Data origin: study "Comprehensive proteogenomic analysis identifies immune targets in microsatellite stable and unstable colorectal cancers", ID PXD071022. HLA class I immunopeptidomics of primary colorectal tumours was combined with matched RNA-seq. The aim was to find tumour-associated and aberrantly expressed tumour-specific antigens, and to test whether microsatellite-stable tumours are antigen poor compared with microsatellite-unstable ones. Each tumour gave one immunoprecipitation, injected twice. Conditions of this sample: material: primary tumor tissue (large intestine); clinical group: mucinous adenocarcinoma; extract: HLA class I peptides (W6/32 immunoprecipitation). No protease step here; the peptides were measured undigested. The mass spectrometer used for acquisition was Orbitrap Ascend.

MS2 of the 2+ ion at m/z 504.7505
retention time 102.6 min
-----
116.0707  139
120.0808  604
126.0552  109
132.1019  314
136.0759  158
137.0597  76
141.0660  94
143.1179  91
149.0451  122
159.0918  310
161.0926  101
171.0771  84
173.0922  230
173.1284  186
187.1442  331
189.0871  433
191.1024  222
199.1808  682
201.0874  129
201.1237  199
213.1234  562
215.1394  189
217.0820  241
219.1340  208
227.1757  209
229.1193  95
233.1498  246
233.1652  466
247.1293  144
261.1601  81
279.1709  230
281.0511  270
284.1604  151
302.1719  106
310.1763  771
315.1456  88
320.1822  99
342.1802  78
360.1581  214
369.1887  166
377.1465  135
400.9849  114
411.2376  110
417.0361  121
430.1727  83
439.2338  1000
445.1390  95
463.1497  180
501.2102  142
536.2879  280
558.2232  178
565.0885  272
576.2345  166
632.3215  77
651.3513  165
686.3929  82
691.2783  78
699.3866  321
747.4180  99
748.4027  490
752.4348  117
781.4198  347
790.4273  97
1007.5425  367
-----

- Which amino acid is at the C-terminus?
  Leucine or isoleucine, L/I.

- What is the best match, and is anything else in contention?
  SEMDLISTI
Probability correct: 0.99

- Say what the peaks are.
  y1 132.1019
a2 189.0871
y2-H2O 215.1394
b2 217.0820
y2 233.1498
y3-H2O 302.1719
y3 320.1822
b4-H2O 445.1390
b4 463.1497
b5-H2O 558.2232
b5 576.2345